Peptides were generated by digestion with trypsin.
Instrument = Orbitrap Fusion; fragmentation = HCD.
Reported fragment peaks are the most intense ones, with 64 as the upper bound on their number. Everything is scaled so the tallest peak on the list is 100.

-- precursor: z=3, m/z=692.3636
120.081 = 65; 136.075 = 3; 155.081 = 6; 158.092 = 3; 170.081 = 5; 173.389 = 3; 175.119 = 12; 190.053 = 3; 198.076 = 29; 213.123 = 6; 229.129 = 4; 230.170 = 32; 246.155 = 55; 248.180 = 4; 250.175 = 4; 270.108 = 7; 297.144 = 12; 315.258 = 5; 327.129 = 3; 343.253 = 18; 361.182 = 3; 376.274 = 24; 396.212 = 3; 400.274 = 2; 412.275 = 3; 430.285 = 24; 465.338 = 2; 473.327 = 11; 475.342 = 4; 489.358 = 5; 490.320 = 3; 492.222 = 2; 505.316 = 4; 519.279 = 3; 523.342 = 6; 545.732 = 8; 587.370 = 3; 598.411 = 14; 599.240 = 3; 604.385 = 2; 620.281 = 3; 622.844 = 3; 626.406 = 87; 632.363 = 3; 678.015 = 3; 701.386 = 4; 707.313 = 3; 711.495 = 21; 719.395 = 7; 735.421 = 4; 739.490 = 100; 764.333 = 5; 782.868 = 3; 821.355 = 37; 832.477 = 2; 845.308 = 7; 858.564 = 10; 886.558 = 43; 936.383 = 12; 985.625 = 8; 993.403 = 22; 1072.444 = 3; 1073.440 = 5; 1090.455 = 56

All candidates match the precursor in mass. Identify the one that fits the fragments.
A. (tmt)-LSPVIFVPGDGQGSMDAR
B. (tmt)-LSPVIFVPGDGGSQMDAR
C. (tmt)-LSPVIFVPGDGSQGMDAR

B = (tmt)-LSPVIFVPGDGGSQMDAR. Matched fragment ions of the b and y series: 16 for A, 18 for B and 16 for C.

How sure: 99%
Peak assignments:
739.490 → b5
626.406 → b4
120.081 → F immonium
1090.455 → y11
246.155 → y2
886.558 → b6
821.355 → y8
230.170 → cleaved tag
430.285 → b2
993.403 → y10
711.495 → a5
343.253 → b1
598.411 → a4
175.119 → y1
936.383 → y9
858.564 → a6
985.625 → b7
545.732 → y11²⁺
270.108 → internal-PGD
155.081 → internal-PG
315.258 → a1
764.333 → y7
229.129 → y2-NH3
412.275 → b2-H2O
158.092 → y1-NH3
361.182 → y3
620.281 → y5
1072.444 → y11-H2O
707.313 → y6
327.129 → internal-PGDG
492.222 → y4